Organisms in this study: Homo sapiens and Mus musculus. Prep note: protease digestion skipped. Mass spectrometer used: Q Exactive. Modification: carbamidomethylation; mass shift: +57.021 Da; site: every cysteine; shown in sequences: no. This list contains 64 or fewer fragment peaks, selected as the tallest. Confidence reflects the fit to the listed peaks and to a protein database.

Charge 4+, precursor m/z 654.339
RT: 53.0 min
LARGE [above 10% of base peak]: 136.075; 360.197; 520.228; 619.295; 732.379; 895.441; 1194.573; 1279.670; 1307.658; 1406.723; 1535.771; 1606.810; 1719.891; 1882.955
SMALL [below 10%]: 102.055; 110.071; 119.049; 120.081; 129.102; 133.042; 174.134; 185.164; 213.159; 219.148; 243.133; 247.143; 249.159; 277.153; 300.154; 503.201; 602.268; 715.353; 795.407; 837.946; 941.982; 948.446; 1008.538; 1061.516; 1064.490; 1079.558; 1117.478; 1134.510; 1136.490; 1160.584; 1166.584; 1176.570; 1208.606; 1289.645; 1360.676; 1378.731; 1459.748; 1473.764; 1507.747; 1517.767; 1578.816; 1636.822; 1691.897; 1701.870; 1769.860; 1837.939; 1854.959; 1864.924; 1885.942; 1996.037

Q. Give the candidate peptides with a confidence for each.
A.
1) FVKQHLCGSHLVEALYLVCGER-[-0.9840] (prob. 0.99)

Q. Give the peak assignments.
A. y1 (174.134), y3 (360.197), y4 (520.228), y5 (619.295), y6 (732.379), y7 (895.441), y9 (1079.558), y10 (1208.606), y15 (1701.870), b2 (247.143), b10 (1194.573), b11 (1307.658), b12 (1406.723), b13 (1535.771), b14 (1606.810), b15 (1719.891), b16 (1882.955), b16^2 (941.982), b17 (1996.037), y4-NH3 (503.201), y5-NH3 (602.268), y6-NH3 (715.353), b10-H2O (1176.570), b11-H2O (1289.645), b13-H2O (1517.767), a2 (219.148), a10 (1166.584), a11 (1279.670), a12 (1378.731), a14 (1578.816), a15 (1691.897), a16 (1854.959), internal-LV-CO (185.164), internal-LV (213.159), internal-LY-CO (249.159), internal-LY (277.153), internal-VEA (300.154), imm E (102.055), imm H (110.071), imm F (120.081), imm C(cam) (133.042), imm Y (136.075)

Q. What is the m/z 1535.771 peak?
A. The annotation at m/z 1535.771 is b13, which stands for the first 13 residues (FVKQHLCGSHLVE), charge 1+.

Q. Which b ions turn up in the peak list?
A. b2, b10, b11, b12, b13, b14, b15, b16 and b17.

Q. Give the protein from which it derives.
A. Insulin-2 (Ins2, P01326, Mus musculus), residues 25 to 46.

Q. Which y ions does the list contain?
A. y1, y3, y4, y5, y6, y7, y9, y10 and y15.